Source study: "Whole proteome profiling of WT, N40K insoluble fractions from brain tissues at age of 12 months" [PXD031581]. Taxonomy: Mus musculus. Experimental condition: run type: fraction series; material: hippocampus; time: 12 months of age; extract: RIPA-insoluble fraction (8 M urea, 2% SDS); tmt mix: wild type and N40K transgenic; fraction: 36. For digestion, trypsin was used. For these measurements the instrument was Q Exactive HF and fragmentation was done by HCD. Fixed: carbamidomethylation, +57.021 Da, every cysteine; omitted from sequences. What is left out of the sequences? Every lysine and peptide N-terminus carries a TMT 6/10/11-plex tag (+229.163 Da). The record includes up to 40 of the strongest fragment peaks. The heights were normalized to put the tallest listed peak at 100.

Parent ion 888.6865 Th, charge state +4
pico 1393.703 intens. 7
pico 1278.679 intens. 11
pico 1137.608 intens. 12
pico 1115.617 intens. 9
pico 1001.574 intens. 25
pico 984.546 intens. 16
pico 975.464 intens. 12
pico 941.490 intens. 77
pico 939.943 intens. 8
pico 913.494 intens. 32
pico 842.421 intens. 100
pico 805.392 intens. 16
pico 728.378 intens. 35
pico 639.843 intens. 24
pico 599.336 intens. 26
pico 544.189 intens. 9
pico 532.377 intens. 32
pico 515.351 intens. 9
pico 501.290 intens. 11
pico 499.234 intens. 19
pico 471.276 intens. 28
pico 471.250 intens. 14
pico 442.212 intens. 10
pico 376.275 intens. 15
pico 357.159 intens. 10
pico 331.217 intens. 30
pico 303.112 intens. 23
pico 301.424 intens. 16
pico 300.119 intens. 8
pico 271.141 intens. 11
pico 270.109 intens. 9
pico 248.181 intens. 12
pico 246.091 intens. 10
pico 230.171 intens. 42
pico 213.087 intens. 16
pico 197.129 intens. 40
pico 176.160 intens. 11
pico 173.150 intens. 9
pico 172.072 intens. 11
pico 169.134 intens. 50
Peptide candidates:
1. M[+15.9949]SAQENVPVMNGVAGPDSEDYNPWADRK 0.75
2. MSAQENVPVM[+15.9949]NGVAGPDSEDYNPWADRK 0.10
These differ only in where the modification sits.
Organism: Mus musculus
Interpreted peaks (top candidate):
ion	m/z
whole tag	230.171
GPD internal	270.109
NGV internal	271.141
PDS internal	300.119
MNG internal	303.112
y1	376.275
PVMN internal	442.212
b3-CH4SO	471.276
PVMNG internal	499.234
y6 2+	501.290
y2-NH3	515.351
y2	532.377
PDSED internal	544.189
b4-CH4SO	599.336
y8 2+	639.843
b5-CH4SO	728.378
y11 2+	805.392
b6-CH4SO	842.421
y14 2+	939.943
b7-CH4SO	941.490
y15 2+	975.464
y6-NH3	984.546
y6	1001.574
y7	1115.617
b9-CH4SO	1137.608
y8	1278.679
y9	1393.703